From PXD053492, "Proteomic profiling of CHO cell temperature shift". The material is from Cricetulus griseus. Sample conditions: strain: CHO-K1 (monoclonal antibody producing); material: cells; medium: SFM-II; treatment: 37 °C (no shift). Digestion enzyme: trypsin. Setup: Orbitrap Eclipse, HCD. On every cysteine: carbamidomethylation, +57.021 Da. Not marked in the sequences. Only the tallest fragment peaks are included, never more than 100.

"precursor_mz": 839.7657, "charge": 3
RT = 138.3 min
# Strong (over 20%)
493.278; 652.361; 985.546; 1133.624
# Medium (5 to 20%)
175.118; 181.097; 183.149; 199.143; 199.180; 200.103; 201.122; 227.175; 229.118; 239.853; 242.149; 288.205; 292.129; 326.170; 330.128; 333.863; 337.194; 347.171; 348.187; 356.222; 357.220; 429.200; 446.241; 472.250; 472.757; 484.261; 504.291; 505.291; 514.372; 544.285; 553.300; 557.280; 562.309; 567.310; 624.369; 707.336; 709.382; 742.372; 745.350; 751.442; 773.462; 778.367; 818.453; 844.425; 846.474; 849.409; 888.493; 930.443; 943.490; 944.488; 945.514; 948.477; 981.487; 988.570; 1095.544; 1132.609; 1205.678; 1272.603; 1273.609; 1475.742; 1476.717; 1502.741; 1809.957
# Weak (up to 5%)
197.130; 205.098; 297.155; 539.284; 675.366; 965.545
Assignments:
y1: 175.12
y2: 288.21
y4: 514.37
y6: 773.46
y7: 888.49
y8: 985.55
y8²⁺: 493.28
y9: 1132.61
y12: 1475.74
b2: 292.13
b6: 745.35
b7: 844.43
b8: 943.49
b11: 1272.60
b4-H2O: 484.26
int PLD: 326.17
int VDD: 330.13
int PLDQV: 553.30
int PLDQVV: 652.36
b11 iso1: 1273.61
Rank 1: YQPLDQVVVDDLFPDCVLLLR [fairly high, 90%]
Molecular formula: C115H181N27O34S
Calculated mass: 2516.2985 Da
Precursor mass error: -9.2 ppm
Share of listed intensity explained: 44%
Neutral mass: 2516.275 Da
Residues whose order the peaks leave open: Y1-Q2, P3-Q6, C16-V17